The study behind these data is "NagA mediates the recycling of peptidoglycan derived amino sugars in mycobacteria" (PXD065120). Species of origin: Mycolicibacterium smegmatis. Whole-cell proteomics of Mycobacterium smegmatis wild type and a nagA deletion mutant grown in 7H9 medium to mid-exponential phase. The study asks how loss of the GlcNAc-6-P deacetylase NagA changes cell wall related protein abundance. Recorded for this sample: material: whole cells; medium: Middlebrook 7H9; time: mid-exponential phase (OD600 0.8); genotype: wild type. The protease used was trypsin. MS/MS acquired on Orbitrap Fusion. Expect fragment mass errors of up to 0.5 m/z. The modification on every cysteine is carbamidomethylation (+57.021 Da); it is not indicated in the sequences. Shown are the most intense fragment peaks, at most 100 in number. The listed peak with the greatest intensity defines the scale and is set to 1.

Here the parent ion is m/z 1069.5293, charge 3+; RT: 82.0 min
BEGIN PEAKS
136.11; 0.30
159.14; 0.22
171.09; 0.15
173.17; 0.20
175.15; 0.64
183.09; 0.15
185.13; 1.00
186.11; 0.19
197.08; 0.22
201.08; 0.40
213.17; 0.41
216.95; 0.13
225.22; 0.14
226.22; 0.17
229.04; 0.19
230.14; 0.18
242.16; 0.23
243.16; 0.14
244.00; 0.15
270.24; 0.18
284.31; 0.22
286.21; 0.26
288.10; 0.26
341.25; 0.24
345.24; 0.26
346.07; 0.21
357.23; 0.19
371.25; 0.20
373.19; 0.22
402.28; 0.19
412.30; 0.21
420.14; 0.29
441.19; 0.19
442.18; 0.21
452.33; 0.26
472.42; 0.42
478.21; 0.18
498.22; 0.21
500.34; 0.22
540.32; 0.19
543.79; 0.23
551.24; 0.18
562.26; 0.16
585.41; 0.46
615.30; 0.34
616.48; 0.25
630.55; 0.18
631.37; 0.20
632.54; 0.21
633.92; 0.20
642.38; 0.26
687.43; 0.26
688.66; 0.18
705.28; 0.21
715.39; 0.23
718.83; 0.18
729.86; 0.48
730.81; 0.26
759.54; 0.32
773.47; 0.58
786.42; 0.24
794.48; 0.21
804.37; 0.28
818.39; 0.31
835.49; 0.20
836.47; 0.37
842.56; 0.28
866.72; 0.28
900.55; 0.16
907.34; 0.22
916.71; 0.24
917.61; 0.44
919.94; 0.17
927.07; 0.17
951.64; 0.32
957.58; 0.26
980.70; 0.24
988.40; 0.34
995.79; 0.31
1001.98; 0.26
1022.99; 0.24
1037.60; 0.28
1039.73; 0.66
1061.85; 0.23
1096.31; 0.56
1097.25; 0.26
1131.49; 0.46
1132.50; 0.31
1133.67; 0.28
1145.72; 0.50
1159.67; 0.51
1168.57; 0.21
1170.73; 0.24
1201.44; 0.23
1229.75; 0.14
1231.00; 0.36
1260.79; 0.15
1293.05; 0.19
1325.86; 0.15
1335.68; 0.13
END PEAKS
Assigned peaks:
175.15	y1 +R
288.10	y2 +L
472.42	y4 +AL
585.41	y5 +I
842.56	y7 +EK
957.58	y8 +D
1159.67	y10 +SD
1260.79	y11 +T
773.47	y14++ +SPT
866.72	y16++ +GE
995.79	y19++ +GTT
1039.73	y20++ +S
1096.31	y21++ +L
1145.72	y22++ +V
1231.00	y24++ +GL
213.17	b2 +LV
804.37	b8
270.24	y2-H2O
185.13	a2
Assignment: LVDSGCDGLVLSGTTGESPTTSDDEKIALLR (0.99)
Elemental formula: C133H224N36O53S
Calculated mass: 3205.5660 Da
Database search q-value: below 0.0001
Protein: 4-hydroxy-tetrahydrodipicolinate synthase (dapA, I7G0H6)
Residues the ladder does not order: L1-V2, D3-D7, G13-T15, G16-E17, S18-T20, S22-D23, E25-K26, A28-L29